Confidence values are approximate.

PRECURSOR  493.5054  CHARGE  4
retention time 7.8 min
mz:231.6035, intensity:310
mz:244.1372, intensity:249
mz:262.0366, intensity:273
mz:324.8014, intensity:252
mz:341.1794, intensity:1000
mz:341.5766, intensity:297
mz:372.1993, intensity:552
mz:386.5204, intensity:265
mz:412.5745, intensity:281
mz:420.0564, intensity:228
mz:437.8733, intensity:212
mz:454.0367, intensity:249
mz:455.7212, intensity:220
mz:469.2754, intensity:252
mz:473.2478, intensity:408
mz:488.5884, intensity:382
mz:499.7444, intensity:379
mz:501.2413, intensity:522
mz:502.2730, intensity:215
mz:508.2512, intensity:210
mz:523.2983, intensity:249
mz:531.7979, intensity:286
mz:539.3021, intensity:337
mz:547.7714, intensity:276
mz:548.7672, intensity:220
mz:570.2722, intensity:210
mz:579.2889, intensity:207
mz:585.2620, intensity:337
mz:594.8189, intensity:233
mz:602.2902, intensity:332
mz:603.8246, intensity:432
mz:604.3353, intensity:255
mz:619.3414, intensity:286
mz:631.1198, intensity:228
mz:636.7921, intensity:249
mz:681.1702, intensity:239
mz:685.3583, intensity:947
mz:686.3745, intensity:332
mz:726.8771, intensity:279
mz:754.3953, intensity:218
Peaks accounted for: y3+ at 341.18 | y11++ at 685.36 | b3+ at 372.20 | b4+ at 501.24 | y10++ at 603.82 | a4+ at 473.25 | y9++ at 539.30 | b5-NH3+ at 585.26 | b5+ at 602.29 | y12-H2O++ at 726.88 | y4+ at 469.28 | b2+ at 244.14 | int. KHEK at 523.30 | y10-H2O++ at 594.82
Sequences that fit:
1. RSQETYETLKHEKPPQ	0.99
PTMs: none
Calculated mass: 1969.9858 Da
Intensity explained: 47%
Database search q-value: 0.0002
Protein: High affinity immunoglobulin epsilon receptor subunit gamma (Fcer1g, P20491)

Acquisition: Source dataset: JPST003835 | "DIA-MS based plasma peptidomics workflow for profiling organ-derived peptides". Sample origin: Mus musculus. Conditions of this sample: material: kidney; extract: endogenous peptide extract. The peptides were measured without protease digestion. Acquired on timsTOF HT.